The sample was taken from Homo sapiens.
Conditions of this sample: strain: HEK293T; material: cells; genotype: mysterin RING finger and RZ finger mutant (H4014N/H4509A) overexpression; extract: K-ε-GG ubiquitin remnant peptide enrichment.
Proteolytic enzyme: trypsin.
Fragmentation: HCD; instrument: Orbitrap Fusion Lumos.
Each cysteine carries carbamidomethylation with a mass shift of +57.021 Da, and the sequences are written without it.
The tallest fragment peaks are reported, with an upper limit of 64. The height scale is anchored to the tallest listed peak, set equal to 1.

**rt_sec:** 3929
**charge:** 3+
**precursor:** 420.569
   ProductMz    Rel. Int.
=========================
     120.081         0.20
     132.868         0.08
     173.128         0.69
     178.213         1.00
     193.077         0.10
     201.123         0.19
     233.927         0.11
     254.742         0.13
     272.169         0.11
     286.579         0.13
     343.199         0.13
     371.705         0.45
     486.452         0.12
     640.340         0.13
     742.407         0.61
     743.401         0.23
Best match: SLGFLPK[GG]MPR, probable
Mods: a diglycine remnant of ubiquitin on K7; Explained intensity: 51%; Backbone bonds with an ion: 3 of 9; Protein match: General transcription factor 3C polypeptide 1 (GTF3C1, Q12789); Measured neutral mass: 1258.685 Da
Identified fragments: 272.169 [y2] | 742.407 [y5] | 371.705 [y5^2] | 201.123 [b2] | 173.128 [a2] | 120.081 [imm F]